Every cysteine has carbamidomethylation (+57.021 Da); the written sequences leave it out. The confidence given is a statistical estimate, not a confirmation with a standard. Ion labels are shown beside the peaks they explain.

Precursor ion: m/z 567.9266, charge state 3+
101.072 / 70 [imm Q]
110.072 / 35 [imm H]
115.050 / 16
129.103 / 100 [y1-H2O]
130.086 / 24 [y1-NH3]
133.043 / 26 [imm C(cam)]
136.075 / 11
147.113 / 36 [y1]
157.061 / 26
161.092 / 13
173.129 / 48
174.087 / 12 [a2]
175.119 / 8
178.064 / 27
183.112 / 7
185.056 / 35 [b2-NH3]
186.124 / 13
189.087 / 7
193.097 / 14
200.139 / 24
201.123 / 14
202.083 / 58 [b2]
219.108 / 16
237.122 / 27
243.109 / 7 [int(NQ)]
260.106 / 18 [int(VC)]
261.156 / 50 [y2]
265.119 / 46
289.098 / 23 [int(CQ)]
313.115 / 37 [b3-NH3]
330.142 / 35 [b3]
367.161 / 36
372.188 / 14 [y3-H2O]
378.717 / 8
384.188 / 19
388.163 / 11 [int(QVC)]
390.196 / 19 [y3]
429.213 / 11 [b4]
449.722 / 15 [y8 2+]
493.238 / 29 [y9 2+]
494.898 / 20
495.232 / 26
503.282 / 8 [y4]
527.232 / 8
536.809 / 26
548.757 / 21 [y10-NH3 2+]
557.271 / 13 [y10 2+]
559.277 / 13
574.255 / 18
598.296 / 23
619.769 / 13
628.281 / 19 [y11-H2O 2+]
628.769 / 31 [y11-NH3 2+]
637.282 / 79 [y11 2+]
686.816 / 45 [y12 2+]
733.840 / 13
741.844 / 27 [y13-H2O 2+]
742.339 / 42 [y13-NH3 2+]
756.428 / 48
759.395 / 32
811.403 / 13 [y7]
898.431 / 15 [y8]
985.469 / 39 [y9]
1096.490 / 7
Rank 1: SNQVCQSSGNHLENK (0.99)
Mods: only the fixed ones
Bond coverage: 11 of 14
Species: Homo sapiens
Order not shown by the fragments: S1-N2, G9-H11

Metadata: Sample: Homo sapiens. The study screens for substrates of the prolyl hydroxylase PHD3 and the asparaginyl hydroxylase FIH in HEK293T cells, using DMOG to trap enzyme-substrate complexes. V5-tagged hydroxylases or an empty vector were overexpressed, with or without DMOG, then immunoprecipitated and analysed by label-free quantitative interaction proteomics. Experimental condition: strain: HEK293T; medium: DMEM with 10% fetal calf serum and 2 mM glutamine; method: Q Exactive, HCD, label-free. The proteins had been digested by trypsin. MS/MS fragmentation: HCD.